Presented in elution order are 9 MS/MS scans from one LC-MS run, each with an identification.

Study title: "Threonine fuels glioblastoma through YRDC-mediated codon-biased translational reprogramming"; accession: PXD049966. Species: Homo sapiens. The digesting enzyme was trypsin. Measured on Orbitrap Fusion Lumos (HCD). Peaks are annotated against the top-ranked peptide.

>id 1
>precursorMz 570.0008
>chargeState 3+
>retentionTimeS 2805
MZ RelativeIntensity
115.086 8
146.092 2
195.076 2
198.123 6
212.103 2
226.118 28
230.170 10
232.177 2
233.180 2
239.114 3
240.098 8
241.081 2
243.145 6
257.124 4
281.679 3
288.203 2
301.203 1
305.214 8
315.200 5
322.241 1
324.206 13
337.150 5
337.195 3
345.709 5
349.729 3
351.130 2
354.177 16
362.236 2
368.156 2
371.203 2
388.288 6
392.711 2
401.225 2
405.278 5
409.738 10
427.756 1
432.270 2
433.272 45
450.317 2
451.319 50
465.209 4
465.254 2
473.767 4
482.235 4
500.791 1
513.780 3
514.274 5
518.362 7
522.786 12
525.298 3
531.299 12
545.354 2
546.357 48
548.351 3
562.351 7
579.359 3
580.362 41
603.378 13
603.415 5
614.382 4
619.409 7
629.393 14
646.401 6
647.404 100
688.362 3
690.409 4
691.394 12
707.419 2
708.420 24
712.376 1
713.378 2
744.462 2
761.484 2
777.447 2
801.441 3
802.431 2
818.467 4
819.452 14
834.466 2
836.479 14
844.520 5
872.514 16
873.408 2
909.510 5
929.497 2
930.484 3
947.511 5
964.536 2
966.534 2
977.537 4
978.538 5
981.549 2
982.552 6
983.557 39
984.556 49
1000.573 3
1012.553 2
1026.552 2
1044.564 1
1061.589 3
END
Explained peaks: y1 451.319, y2 580.362, y3 708.420, y4 836.479, y5 964.536, y6 1061.589, y6(2+) 531.299, b1 433.272, b2 546.357, b3 647.404, b4 744.462, b5 872.514, b6 1000.573, y2-H2O 562.351, y2-H2O(2+) 281.679, y3-H2O 690.409, y3-NH3 691.394, y3-H2O(2+) 345.709, y4-H2O 818.467, y4-NH3 819.452, y4-H2O(2+) 409.738, y5-NH3 947.511, y5-H2O(2+) 473.767, y6-NH3 1044.564, y6-NH3(2+) 522.786, b3-H2O 629.393, a1 405.278, a2 518.362, a3 619.409, a5 844.520, int PQ-CO 198.123, int PQ 226.118, int QQ 257.124, int PQQ 354.177, int PQQQ 482.235, intact tag 305.214
Candidate peptides:
1. (tmtpro)-QITPQQQEK(tmtpro) (confidence 0.99)
Monoisotopic mass: 1706.9812 Da | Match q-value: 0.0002 | Species: Homo sapiens | Observed mass: 1706.981 Da

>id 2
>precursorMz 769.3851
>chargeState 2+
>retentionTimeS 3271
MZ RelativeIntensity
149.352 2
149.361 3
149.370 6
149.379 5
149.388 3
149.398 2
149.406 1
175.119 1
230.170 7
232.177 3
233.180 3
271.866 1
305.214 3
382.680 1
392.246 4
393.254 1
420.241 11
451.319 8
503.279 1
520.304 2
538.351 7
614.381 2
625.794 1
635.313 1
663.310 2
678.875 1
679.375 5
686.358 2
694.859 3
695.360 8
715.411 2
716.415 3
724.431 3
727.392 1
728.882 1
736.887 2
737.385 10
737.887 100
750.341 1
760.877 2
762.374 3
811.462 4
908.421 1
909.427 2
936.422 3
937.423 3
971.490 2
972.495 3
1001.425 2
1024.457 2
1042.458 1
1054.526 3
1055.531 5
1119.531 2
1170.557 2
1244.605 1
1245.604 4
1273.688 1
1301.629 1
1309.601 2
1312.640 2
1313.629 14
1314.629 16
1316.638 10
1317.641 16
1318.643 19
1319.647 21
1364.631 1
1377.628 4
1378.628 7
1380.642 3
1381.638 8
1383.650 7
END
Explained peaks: y1 451.319, y2 538.351, y3 724.431, y4 811.462, y5 971.490, b1 420.241, y6-CH4SO 1054.526, b2-CH4SO 503.279, b3-CH4SO 663.310, b4-CH4SO 750.341, b5-CH4SO 936.422, a1 392.246, precursor-CH4SO(2+) 737.385, precursor-NH3(2+) 760.877, intact tag 305.214, b5-CH4SO 13C 937.423
Candidate peptides:
1. (tmtpro)-DM(ox)C(cam)SWSK(tmtpro) (confidence 0.90)
Monoisotopic mass: 1536.7562 Da | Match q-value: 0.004 | Species: Homo sapiens | Observed mass: 1536.756 Da

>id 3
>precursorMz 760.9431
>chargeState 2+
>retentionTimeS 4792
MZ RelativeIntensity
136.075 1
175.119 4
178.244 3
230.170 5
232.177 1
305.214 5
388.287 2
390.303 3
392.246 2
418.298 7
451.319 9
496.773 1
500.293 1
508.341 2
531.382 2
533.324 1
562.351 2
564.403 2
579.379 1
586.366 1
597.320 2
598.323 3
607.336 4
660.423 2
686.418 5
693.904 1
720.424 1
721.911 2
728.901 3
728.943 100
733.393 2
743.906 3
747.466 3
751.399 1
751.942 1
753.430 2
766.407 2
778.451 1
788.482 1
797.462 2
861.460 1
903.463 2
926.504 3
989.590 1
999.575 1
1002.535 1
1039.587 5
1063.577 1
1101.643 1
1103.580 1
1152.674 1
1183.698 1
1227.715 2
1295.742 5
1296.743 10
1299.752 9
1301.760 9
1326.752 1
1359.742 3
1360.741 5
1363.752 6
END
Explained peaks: y1 175.119, y6 586.366, y8 861.460, y10 1103.580, b1 418.298, b2 531.382, b3 660.423, b4 788.482, b7 1063.577, y8-CH4SO 797.462, y9-CH4SO 926.504, y10-CH4SO 1039.587, b7-CH4SO 999.575, b9-CH4SO 1183.698, a1 390.303, precursor-CH4SO(2+) 728.943, precursor-H2O(2+) 751.942, intact tag 305.214
Candidate peptides:
1. (tmtpro)-LLEQM(ox)GALAVR (confidence 0.90)
Monoisotopic mass: 1519.8717 Da | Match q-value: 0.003 | Species: Homo sapiens | Observed mass: 1519.872 Da

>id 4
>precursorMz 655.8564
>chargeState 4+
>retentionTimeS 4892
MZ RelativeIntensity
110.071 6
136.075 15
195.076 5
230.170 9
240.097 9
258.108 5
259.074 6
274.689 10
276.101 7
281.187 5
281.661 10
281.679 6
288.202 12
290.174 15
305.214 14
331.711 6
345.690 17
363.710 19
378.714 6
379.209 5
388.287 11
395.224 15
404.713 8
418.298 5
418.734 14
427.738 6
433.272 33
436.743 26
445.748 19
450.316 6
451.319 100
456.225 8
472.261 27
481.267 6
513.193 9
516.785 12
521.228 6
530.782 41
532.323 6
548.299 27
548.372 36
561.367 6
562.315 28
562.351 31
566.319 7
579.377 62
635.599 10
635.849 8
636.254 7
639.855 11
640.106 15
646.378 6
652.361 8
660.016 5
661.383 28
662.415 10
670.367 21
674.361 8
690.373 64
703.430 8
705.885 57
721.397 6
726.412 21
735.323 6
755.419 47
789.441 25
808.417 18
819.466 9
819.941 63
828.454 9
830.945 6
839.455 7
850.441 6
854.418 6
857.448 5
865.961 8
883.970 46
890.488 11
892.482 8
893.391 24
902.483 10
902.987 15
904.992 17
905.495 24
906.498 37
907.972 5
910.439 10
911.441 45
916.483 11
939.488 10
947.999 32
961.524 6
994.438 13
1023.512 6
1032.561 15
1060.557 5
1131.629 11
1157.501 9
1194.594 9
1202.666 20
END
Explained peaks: y1 451.319, y2 579.377, y3 726.412, y3(2+) 363.710, y4(2+) 427.738, y13(2+) 865.961, y14(2+) 916.483, b1 433.272, b2 562.315, b3 690.373, b4 789.441, b5 890.488, b6 961.524, b7 1032.561, b8 1131.629, b9 1202.666, b10(2+) 670.367, b11(2+) 705.885, b12(2+) 755.419, b13(2+) 819.941, b14(2+) 883.970, b15(2+) 947.999, y2-H2O 561.367, y2-NH3 562.351, y2-NH3(2+) 281.679, y3-CH4SO 662.415, y3-CH4SO(2+) 331.711, y13-NH3(2+) 857.448, y14-NH3(2+) 907.972, b15-NH3(2+) 939.488, precursor-CH4SO(4+) 639.855, int EQ-H2O 240.097, int EQ 258.108, int QM(ox) 276.101, int AVAH 379.209, imm H 110.071, intact tag 305.214, precursor-CH4SO(4+) 13C 640.106
Candidate peptides:
1. (tmtpro)-QEQVTAAVAHAVEQQM(ox)QK(tmtpro) (confidence 0.99)
Monoisotopic mass: 2619.3936 Da | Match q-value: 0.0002 | Species: Homo sapiens | Observed mass: 2619.396 Da

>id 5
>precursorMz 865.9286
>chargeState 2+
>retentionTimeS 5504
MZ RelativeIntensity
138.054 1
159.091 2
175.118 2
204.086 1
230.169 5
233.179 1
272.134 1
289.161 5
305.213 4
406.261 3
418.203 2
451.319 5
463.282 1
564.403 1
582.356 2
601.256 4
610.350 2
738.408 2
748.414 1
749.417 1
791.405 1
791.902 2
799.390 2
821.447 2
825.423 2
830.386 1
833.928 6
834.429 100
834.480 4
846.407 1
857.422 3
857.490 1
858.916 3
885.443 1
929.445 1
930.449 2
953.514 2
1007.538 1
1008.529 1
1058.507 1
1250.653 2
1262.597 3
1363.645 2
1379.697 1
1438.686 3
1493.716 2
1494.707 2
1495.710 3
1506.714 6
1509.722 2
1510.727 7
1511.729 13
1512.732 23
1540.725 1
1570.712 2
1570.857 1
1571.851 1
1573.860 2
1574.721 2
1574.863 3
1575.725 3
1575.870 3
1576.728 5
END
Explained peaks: y1 175.118, y2 289.161, y3 418.203, y6 846.407, b1 406.261, b2 463.282, b3 610.350, b4 738.408, b5 885.443, y2-NH3 272.134, y7-CH4SO 929.445, b5-CH4SO 821.447, a3 582.356, precursor-CH4SO(2+) 833.928, imm W 159.091, intact tag 305.213
Candidate peptides:
1. (tmtpro)-TGFQM(ox)WLEENR (confidence 0.90)
Monoisotopic mass: 1729.8418 Da | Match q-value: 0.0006 | Species: Homo sapiens | Observed mass: 1729.843 Da

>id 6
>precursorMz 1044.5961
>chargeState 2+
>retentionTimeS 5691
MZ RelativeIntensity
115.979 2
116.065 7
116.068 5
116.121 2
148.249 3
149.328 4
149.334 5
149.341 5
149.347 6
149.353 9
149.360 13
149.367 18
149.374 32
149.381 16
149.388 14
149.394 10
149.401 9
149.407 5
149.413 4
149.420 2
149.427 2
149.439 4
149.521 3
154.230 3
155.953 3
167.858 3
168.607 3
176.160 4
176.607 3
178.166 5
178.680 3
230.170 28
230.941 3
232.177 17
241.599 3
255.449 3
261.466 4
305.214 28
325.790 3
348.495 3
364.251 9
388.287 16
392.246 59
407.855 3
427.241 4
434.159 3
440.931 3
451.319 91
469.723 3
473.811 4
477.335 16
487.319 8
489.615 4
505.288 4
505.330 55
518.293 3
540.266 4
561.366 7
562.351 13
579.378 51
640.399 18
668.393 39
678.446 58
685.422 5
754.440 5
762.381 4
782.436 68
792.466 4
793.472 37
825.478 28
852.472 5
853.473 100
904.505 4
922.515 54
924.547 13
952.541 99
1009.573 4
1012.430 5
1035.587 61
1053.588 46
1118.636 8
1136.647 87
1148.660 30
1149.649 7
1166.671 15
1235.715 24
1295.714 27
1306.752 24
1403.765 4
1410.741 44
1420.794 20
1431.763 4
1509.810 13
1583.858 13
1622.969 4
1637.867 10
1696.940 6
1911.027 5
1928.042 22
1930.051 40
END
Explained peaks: y1 451.319, y5 922.515, y6 1035.587, b4 793.472, b6 1053.588, b7 1166.671, b8 1295.714, b11 1637.867, y5-H2O 904.505, b7-H2O 1148.660, a1 392.246, a2 505.330, intact tag 305.214
Candidate peptides:
1. (tmtpro)-DILFPYIEENVK(tmtpro) (confidence 0.90)
Monoisotopic mass: 2087.1800 Da | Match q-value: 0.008 | Species: Homo sapiens | Observed mass: 2087.178 Da

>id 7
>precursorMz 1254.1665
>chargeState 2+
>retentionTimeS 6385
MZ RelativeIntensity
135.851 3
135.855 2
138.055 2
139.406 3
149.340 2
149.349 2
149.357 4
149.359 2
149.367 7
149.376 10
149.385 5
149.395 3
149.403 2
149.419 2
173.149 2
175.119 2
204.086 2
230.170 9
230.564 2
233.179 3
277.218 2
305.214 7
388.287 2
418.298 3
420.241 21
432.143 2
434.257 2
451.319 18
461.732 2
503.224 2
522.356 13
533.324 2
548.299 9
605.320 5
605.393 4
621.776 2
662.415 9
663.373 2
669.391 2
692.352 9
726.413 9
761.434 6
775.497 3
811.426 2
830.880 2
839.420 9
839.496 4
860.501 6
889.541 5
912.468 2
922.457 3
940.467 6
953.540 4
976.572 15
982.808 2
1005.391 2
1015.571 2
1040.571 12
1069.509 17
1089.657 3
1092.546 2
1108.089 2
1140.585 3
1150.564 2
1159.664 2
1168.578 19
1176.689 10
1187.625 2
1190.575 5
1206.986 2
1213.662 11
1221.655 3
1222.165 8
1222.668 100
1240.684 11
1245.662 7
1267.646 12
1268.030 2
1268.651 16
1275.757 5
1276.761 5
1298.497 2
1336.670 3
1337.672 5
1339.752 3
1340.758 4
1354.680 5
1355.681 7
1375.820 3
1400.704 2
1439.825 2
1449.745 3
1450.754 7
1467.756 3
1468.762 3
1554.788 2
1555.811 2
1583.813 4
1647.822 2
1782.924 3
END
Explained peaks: y1 451.319, y2 522.356, y3 669.391, y4 726.413, y5 839.496, y6 953.540, y7 1040.571, y9 1240.684, y10 1339.752, b1 420.241, b2 548.299, b3 605.320, b4 692.352, b5 839.420, b6 940.467, b7 1069.509, b8 1168.578, b9 1267.646, b10 1354.680, b11 1467.756, b12 1554.788, y3-CH4SO 605.393, y4-CH4SO 662.415, y5-CH4SO 775.497, y6-CH4SO 889.541, y7-CH4SO 976.572, y8-CH4SO 1089.657, y9-CH4SO 1176.689, y9-H2O 1222.668, y10-CH4SO 1275.757, b6-H2O 922.457, b8-H2O 1150.564, b10-H2O 1336.670, b11-H2O 1449.745, a5 811.426, a6 912.468, a8 1140.585, precursor-CH4SO(2+) 1222.165, precursor-NH3(2+) 1245.662, intact tag 305.214, b9 13C 1268.651, y10-CH4SO 13C 1276.761, y10 13C 1340.758, b10 13C 1355.681, b11 13C 1468.762
Candidate peptides:
1. (tmtpro)-DQGSFTEVVSISNLGM(ox)AK(tmtpro) (confidence 0.99)
Monoisotopic mass: 2506.3234 Da | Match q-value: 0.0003 | Species: Homo sapiens | Observed mass: 2506.318 Da

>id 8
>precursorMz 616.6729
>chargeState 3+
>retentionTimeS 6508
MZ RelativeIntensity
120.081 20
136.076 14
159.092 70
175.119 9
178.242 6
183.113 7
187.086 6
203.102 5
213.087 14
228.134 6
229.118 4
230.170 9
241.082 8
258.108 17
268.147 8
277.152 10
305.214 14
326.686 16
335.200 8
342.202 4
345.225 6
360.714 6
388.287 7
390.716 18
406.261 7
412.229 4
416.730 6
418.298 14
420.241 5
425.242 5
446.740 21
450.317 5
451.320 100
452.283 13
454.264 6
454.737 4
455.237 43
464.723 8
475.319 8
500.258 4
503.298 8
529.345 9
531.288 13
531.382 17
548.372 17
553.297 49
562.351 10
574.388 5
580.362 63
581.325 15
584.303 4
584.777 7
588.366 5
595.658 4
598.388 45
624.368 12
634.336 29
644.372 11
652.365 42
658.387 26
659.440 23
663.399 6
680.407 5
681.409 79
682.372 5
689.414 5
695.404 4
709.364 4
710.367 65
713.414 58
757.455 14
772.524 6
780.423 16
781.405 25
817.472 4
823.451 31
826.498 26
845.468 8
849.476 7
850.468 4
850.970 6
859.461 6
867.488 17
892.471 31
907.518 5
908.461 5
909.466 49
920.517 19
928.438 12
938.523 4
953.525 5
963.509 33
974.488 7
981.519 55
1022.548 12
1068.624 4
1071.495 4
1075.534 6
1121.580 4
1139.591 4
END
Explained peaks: y1 451.320, y2 580.362, y3 681.409, y4 867.488, y5 938.523, b1 452.283, b2 581.325, b3 710.367, b4 823.451, b6 981.519, y2-H2O 562.351, y3-H2O 663.399, y4-H2O 849.476, y4-NH3 850.468, y4-H2O(2+) 425.242, y5-H2O 920.517, b5-H2O 892.471, b6-H2O 963.509, a3 682.372, a6 953.525, imm F 120.081, imm W 159.092, intact tag 305.214
Candidate peptides:
1. (tmtpro)-FEELSAWTEK(tmtpro) (confidence 0.99)
Monoisotopic mass: 1846.9962 Da | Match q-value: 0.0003 | Species: Homo sapiens | Observed mass: 1846.997 Da
Probably co-isolated: (tmtpro)-TM(ox)VQELLDFK(tmtpro) [z=3] - b2 553.297, y2 598.388, b3 652.365, y3 713.414, b4 780.423, y4 826.498, b5 909.466, b6 1022.548, y6 1068.624

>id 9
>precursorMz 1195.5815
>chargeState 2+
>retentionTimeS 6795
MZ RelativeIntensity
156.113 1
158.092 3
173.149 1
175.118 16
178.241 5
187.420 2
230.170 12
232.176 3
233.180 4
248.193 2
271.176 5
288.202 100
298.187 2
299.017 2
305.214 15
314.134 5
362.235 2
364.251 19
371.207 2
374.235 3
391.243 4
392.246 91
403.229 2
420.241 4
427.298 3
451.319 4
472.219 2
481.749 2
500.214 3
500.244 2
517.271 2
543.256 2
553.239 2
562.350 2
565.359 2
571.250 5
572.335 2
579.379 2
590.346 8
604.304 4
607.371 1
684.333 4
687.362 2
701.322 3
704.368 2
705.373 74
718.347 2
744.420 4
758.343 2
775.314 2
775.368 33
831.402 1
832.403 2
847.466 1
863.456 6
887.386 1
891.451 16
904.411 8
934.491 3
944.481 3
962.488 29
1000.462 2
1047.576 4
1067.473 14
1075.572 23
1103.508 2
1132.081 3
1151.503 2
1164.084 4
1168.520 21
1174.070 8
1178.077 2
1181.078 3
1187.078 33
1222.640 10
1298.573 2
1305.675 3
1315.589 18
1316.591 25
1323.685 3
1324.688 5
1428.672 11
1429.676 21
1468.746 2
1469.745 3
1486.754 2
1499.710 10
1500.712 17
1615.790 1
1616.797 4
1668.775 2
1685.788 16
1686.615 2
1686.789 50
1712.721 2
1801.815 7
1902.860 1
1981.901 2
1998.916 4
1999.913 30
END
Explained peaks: y1 175.118, y2 288.202, y3 403.229, y4 517.271, y5 604.304, y6 718.347, y7 775.368, y8 904.411, y9 1067.473, y10 1168.520, y11 1315.589, y12 1428.672, y13 1499.710, y14 1685.788, y17 1998.916, b1 392.246, b3 590.346, b4 705.373, b5 891.451, b6 962.488, b7 1075.572, b8 1222.640, b9 1323.685, b10 1486.754, b11 1615.790, y1-NH3 158.092, y2-NH3 271.176, y4-NH3 500.244, y6-NH3 701.322, y7-NH3 758.343, y8-NH3 887.386, y10-NH3 1151.503, y11-NH3 1298.573, y14-NH3 1668.775, y17-NH3 1981.901, b3-H2O 572.335, b4-H2O 687.362, b6-H2O 944.481, b9-H2O 1305.675, b10-H2O 1468.746, a1 364.251, a3 562.350, a5 863.456, a6 934.491, a7 1047.576, precursor-NH3(2+) 1187.078, int PTD 314.134, int WAL 371.207, int PTDW 500.214, int PTDWA 571.250, int PTDWAL 684.333, intact tag 305.214, y11 13C 1316.591, b10-H2O 13C 1469.745, y13 13C 1500.712
Candidate peptides:
1. (tmtpro)-SPTDWALFTYEGNSNDIR (confidence 0.99)
Monoisotopic mass: 2389.1511 Da | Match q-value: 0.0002 | Species: Homo sapiens | Observed mass: 2389.148 Da